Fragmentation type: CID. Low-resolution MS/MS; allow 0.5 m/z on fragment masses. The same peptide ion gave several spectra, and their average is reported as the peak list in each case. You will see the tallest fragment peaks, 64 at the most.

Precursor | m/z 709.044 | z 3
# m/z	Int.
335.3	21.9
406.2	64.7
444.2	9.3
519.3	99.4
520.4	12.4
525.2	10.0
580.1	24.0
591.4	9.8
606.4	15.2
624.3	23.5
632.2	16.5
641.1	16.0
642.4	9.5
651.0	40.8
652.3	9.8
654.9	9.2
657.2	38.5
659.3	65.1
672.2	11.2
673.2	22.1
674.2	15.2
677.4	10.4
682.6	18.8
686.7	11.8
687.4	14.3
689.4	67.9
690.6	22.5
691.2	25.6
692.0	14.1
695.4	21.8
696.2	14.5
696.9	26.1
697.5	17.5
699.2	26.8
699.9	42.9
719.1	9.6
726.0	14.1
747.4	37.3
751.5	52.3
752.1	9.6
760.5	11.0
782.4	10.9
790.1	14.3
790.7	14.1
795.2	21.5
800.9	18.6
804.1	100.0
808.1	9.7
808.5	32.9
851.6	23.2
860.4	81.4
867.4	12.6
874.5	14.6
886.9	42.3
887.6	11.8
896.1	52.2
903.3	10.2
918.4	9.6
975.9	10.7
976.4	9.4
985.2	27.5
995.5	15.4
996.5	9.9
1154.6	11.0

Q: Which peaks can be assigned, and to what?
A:
335.3: y2 or b4-H2O
406.2: y3
519.3: y4
520.4: y4 13C
606.4: b7-H2O
624.3: b7
659.3: y12++
677.4: b8-H2O
689.4: y6
690.6: y6 13C
695.4: b8
719.1: b15++
747.4: b16++
751.5: y14++
760.5: y7
800.9: y15++
804.1: b17++
808.5: b9
851.6: y16++ or b18-H2O++
860.4: b18++
874.5: y8
886.9: y17++
896.1: b19++
985.2: y19++

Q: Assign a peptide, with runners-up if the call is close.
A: {"GVPVATVAINNSQNAGILAC[Carbamidomethyl]R": "99%"}

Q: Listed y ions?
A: y3, y4, y6, y7, y8, y12, y14, y15, y17 and y19.